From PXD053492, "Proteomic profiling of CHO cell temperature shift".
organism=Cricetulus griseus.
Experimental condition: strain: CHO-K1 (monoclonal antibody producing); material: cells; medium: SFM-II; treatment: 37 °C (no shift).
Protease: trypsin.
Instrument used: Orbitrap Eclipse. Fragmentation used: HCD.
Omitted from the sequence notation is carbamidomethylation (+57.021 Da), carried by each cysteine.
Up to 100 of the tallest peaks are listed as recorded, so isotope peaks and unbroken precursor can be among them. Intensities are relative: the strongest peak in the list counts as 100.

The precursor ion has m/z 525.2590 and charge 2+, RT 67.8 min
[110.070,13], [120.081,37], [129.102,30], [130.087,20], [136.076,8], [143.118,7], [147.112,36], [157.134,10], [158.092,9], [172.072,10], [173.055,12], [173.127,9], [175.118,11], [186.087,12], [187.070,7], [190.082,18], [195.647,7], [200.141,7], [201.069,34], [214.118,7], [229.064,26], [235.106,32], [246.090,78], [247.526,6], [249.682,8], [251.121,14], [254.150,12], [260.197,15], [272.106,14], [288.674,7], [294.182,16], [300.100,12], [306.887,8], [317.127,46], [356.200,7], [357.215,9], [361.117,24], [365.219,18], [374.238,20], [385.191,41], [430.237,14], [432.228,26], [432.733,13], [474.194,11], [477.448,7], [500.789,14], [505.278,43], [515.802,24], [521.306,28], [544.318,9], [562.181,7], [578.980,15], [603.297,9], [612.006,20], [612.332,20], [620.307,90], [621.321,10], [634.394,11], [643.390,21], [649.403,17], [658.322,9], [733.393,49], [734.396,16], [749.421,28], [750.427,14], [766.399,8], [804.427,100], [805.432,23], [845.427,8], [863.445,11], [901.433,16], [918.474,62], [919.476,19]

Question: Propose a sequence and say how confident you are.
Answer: MNALDMNLK (99%)

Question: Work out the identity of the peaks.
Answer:
y1 +K 147.112
y2 +L 260.197
y3 +N 374.238
y4 +M 505.278
y5 +D 620.307
y6 +L 733.393
y7 +A 804.427
y8 +N 918.474
b2 +MN 246.090
b3 +A 317.127
y1-H2O 129.102
y1-NH3 130.087
y3-NH3 357.215
y8-NH3 901.433
b2-NH3 229.064
b3-NH3 300.100
internal-NA-CO 158.092
internal-NA 186.087
internal-DMN 361.117
y6 13C 734.396
y7 13C 805.432
y8 13C 919.476

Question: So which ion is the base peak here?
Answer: m/z 804.427 is identified as y7, representing the last 7 residues (ALDMNLK), charge 1+.

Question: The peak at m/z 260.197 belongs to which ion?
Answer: Ion: y2. m/z: 260.197. Corresponds to the last 2 residues (LK), charge 1+.